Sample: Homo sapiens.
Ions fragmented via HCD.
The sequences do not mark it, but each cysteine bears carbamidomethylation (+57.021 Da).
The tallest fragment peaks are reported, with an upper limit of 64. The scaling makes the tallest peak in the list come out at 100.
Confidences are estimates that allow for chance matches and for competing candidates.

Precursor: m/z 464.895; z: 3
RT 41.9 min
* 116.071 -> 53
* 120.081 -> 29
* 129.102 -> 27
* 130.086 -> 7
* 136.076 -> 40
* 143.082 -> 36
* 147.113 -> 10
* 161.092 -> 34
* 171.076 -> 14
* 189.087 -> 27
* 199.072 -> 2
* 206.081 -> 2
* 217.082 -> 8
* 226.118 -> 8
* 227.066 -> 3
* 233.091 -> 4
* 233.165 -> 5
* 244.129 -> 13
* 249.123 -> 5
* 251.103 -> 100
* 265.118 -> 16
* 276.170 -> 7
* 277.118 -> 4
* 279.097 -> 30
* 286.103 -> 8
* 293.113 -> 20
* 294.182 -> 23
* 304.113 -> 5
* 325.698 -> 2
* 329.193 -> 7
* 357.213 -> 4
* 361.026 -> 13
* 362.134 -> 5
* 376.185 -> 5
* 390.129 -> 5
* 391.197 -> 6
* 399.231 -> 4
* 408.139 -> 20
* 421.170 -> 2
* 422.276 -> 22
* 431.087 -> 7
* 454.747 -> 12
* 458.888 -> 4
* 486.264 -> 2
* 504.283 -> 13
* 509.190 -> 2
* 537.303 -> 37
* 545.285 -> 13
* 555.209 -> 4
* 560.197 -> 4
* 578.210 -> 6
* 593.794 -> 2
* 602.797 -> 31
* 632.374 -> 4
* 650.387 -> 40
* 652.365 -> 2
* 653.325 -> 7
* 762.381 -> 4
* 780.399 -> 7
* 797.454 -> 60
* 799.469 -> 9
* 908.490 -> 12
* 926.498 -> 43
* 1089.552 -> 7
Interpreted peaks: 147.113 = y1 +K, 294.182 = y2 +F, 422.276 = y3 +K, 537.303 = y4 +D, 650.387 = y5 +L, 325.698 = y5 2+, 797.454 = y6 +F, 399.231 = y6 2+, 926.498 = y7 +E, 1089.552 = y8 +Y, 545.285 = y8 2+, 602.797 = y9 2+ +D, 653.325 = y10 2+ +T, 189.087 = b2 +ST, 304.113 = b3 +D, 129.102 = y1-H2O, 130.086 = y1-NH3, 276.170 = y2-H2O, 632.374 = y5-H2O, 908.490 = y7-H2O, 454.747 = y7-H2O 2+, 593.794 = y9-H2O 2+, 171.076 = b2-H2O, 286.103 = b3-H2O, 578.210 = b5-H2O, 161.092 = a2, 458.888 = parent-H2O 3+, 199.072 = internal TD-H2O, 217.082 = internal TD, 244.129 = internal DK, 249.123 = internal EF-CO, 251.103 = internal DY-CO, 265.118 = internal YE-CO, 277.118 = internal EF, 279.097 = internal DY, 293.113 = internal YE, 357.213 = internal LDK, 376.185 = internal FLD, 390.129 = internal DYE-H2O, 391.197 = internal DKF, 408.139 = internal DYE, 504.283 = internal FLDK, 509.190 = internal TDYE, 555.209 = internal DYEF, 120.081 = imm. F, 136.076 = imm. Y
Peptide candidates:
1. STDYEFLDKFK [99%]
Modified residues: none | Molecular formula: C65H93N13O21 | Intensity explained: 82%